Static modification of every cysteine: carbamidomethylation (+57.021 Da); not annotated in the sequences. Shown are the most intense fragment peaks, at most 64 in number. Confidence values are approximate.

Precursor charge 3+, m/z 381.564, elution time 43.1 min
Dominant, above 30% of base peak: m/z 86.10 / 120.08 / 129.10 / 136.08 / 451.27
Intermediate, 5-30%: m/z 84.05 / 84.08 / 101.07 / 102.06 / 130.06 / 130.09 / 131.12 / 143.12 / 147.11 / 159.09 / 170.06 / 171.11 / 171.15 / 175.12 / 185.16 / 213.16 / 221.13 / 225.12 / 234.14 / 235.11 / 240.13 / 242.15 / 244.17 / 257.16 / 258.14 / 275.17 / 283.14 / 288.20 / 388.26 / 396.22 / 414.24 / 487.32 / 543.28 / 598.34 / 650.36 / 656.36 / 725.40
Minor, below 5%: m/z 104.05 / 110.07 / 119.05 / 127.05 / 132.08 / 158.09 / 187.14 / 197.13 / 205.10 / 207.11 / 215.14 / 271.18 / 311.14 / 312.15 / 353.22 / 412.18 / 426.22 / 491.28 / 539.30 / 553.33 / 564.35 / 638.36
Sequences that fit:
1. GDKLELVLQK - almost certain, 99%
Share of listed intensity explained: 45%; Cleavages seen: 6 of 9; From protein: Ribosomal RNA small subunit methyltransferase E (MXAN_1133, Q1DD80); Protein's organism: Myxococcus xanthus; Precursor neutral mass: 1141.670 Da
Peak identities:
  84.05 imm(E-H2O)
  84.08 imm(K-NH3)
  86.10 imm(L/I)
  101.07 imm(Q)
  102.06 imm(E)
  129.10 y1-H2O
  130.09 y1-NH3
  147.11 y1
  244.17 y4²⁺
  257.16 y2-H2O
  258.14 y2-NH3
  275.17 y2
  283.14 b3-H2O
  388.26 y3
  396.22 b4-H2O
  414.24 b4
  487.32 y4
  543.28 b5
  656.36 b6

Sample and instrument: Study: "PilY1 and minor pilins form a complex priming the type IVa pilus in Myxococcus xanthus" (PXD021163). Sampled organism(s): Myxococcus xanthus DK 1622. Sample conditions: strain: DK1622 derivative. Proteins were cut into peptides with trypsin. What were the spectra measured on? Q Exactive.